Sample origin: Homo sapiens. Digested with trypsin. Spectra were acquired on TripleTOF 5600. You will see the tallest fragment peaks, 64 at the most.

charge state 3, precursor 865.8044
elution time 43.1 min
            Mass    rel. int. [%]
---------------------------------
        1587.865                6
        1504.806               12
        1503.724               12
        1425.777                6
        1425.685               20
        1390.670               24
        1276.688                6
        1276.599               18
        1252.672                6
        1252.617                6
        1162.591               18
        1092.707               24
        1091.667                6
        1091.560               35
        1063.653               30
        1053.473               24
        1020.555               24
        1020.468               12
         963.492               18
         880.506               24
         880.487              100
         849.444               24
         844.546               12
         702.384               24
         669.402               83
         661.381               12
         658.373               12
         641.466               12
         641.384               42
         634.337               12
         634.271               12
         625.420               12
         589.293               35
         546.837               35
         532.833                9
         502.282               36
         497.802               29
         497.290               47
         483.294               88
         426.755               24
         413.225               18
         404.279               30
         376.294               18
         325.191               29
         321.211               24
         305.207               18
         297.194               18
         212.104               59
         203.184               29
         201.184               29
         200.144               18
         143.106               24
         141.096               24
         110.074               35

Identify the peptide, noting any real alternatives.
(+304.21)-VAGHPNIVINNAAGNFISPTER
Match confidence: firm
Other candidates: none close

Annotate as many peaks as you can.
y5	589.29
y6 +I	702.38
y7 +F	849.44
y8 +N	963.49
y10 +AG	1091.56
y11 +A	1162.59
y13 +NN	1390.67
b1 +(+304.21)-V	404.28
b4 +AGH	669.40
b6 +PN	880.49
b7++ +I	497.29
b8++ +V	546.84
Imm-H	110.07

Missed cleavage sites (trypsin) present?
None.

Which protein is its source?
2,4-dienoyl-CoA reductase [(3E)-enoyl-CoA-producing], mitochondrial (DECR1, Q16698), residues 134 to 155.

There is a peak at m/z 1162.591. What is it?
That peak, m/z 1162.591, is y11: the last 11 residues (AAGNFISPTER), charge 1+.

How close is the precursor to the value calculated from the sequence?
The expected m/z is 865.8030, making the error +1.6 ppm.